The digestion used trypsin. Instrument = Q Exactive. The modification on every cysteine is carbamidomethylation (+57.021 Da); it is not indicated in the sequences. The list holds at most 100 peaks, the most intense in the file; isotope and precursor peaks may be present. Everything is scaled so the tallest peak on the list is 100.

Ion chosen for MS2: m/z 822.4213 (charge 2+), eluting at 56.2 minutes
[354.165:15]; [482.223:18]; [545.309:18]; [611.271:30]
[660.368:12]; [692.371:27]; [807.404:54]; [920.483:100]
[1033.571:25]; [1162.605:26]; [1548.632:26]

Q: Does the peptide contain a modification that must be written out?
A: Yes, as follows: cyclisation to pyroglutamate on the N-terminus.

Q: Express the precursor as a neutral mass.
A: The value is 1642.828 Da, the product of (m/z − 1.00728) and 2.

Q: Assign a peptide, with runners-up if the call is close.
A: [-17.0265]-QLEQEILDFAEGLR
Chance of being right: 0.99

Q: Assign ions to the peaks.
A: y5 = 545.309, y6 = 692.371, y7 = 807.404, y8 = 920.483, y9 = 1033.571, y10 = 1162.605, b3 = 354.165, b4 = 482.223, b5 = 611.271

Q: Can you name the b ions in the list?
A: b3, b4 and b5.

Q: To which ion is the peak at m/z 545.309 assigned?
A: m/z 545.309 is due to y5, that is, the last 5 residues (AEGLR), charge 1+.

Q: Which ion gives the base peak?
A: What appears at m/z 920.483 is y8, namely the last 8 residues (LDFAEGLR), charge 1+.